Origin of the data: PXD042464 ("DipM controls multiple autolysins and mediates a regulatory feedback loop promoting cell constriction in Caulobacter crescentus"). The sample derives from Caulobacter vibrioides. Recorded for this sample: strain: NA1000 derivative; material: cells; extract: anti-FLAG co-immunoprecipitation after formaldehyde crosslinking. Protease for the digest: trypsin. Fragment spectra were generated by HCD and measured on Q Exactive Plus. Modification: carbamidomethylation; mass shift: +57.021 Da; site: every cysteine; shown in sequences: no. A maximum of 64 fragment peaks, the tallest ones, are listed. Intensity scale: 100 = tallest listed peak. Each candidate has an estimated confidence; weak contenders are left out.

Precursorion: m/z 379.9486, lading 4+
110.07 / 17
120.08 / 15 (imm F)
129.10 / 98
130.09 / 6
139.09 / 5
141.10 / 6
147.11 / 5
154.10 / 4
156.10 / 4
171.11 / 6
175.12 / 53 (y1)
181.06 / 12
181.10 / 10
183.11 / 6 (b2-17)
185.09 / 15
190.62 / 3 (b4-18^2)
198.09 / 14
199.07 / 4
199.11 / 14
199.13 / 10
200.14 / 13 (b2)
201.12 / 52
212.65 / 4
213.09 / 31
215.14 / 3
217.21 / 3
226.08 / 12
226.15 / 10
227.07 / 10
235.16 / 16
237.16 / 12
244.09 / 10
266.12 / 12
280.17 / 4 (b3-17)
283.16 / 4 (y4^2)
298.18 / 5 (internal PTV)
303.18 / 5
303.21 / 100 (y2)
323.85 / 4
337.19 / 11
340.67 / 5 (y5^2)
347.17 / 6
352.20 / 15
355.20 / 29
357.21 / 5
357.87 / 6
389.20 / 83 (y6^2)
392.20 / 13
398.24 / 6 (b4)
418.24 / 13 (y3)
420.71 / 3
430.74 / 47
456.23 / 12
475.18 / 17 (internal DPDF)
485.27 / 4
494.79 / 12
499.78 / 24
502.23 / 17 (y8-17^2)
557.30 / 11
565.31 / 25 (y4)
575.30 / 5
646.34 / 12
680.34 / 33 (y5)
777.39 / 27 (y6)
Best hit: AKPTVQDPDFDKR
Assignment confidence: almost certain, 98%
Formula: C66H105N19O22
Calculated mass: 1515.7682 Da
Mass error: -1.9 ppm
Intensity explained: 41%
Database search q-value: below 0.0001
Source protein: Uncharacterized protein (CCNA_00375, A0A0H3C6P2)
Residues: 29-41
Neutral mass: 1515.765 Da
Stretches of unproven order: A1-K2, P3-T4, V5-D7